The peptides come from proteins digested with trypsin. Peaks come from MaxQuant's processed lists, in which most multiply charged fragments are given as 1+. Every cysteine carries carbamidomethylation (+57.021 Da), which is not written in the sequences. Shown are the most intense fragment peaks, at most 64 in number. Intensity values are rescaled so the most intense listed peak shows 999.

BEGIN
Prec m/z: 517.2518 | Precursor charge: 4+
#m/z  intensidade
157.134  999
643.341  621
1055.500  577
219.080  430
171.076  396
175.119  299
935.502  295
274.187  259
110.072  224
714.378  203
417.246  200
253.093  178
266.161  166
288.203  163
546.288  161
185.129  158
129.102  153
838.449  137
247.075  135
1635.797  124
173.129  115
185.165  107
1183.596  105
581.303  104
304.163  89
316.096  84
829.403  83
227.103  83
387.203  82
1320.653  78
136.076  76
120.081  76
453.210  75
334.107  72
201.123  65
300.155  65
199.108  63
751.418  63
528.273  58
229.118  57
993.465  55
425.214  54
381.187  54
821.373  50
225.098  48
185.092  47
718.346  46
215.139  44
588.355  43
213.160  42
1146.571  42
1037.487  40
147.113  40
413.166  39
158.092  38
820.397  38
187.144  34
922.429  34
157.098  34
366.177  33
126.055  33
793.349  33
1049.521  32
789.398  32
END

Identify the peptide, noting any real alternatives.
AIDMSIDHKPEDAPELER
Estimated confidence: confident
Close rivals: n/a

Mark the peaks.
mz,ion
157.13,a2
643.34,y5
1055.50,y9
219.08,MS internal
175.12,y1
110.07,H immonium
714.38,y6
417.25,y3
253.09,DH internal
266.16,HK internal
546.29,y4
185.13,b2
247.08,DM internal
1635.80,y14
173.13,SI-CO internal
1183.60,y10
304.16,y2
316.10,DMS-H2O internal
829.40,y7
227.10,PE internal
1320.65,y11
453.21,SIDH internal
334.11,DMS internal
201.12,SI internal
300.16,b3
199.11,PE-CO internal
528.27,y4-H2O
229.12,ID internal
381.19,DHK internal
225.10,DH-CO internal
718.35,y12^2+
1037.49,y9-H2O
413.17,PEDA internal
158.09,y1-NH3
366.18,IDH internal

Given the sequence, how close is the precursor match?
Calculated m/z: 517.2519; error: -0.3 ppm.

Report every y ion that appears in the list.
y1, y2, y3, y4, y5, y6, y7, y9, y10, y11, y12 and y14.

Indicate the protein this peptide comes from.
protein-serine/threonine phosphatase (LOC118266893, A0A9R0D0X7, Spodoptera frugiperda), residues 470 to 487 (other genes whose proteins hold it: 1).